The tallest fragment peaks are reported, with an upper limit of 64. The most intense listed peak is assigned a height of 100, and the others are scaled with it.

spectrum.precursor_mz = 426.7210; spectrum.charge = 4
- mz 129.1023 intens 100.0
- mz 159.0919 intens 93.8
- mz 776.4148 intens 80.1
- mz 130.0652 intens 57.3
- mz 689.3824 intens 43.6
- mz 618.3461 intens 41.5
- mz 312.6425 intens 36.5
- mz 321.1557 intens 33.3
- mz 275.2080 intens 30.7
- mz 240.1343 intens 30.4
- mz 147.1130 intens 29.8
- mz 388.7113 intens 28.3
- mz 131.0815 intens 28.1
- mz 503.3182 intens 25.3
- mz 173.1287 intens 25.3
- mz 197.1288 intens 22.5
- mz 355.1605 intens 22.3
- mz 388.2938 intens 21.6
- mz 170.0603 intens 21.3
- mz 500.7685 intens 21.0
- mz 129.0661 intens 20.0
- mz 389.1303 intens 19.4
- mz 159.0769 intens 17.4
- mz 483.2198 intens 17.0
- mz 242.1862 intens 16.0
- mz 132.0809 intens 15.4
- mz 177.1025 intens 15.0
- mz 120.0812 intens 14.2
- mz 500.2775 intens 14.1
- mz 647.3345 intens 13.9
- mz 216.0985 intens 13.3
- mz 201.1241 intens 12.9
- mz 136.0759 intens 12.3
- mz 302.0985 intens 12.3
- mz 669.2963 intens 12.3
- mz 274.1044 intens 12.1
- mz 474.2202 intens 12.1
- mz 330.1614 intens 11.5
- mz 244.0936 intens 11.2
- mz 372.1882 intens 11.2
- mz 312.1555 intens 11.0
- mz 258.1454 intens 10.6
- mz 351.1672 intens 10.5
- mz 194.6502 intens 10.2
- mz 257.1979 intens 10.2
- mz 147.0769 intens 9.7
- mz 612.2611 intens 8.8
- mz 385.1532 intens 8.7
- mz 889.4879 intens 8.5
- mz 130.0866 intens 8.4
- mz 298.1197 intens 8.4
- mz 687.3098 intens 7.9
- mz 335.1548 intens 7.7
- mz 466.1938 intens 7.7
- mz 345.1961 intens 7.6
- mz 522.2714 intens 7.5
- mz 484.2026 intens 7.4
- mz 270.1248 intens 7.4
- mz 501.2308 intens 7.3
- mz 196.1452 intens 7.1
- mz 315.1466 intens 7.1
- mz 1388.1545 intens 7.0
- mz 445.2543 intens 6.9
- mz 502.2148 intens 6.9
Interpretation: EKNQ(+0.98)WQLSADDLKK (confidence 80%); alternatively EKN(+0.98)QWQLSADDLKK (confidence 20%)
The site of the modification is ambiguous.
From protein: 2',3'-cyclic-nucleotide 3'-phosphodiesterase (CNP, P09543)
Location: 163-176
Protein's organism: Homo sapiens
Precursor neutral mass: 1702.855 Da
Assignments (top candidate):
129.1023 → y1-H2O
130.0866 → y1-NH3
131.0815 → int SA-CO
147.1130 → y1
159.0769 → int SA
159.0919 → Imm-W
173.1287 → int LS-CO
194.6502 → y3(2+)
201.1241 → int LS
216.0985 → int NQ(+0.98)-CO
240.1343 → b2-H2O
242.1862 → int LK
244.0936 → int NQ(+0.98)
257.1979 → y2-H2O
258.1454 → b2
274.1044 → int SAD
275.2080 → y2
302.0985 → int ADD
315.1466 → int WQ
335.1548 → b5-H2O(2+)
345.1961 → y6(2+)
355.1605 → b3-NH3
372.1882 → b3
388.2938 → y3
388.7113 → y7(2+)
389.1303 → int SADD
445.2543 → y8(2+)
483.2198 → b4-H2O
484.2026 → b4-NH3
500.2775 → y9-H2O(2+)
500.7685 → y9-NH3(2+)
501.2308 → b4
503.3182 → y4
618.3461 → y5
669.2963 → b5-H2O
687.3098 → b5
689.3824 → y6
776.4148 → y7

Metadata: The sample was sourced from Homo sapiens. Sample conditions: clinical group: histologically normal; time: adult; material: spinal cord; extract: basic reversed-phase peptide fractionation; method: basic reversed-phase fractionation, LTQ Orbitrap Elite; fraction: 01. Peptides were generated by digestion with trypsin. Fragmentation technique: HCD.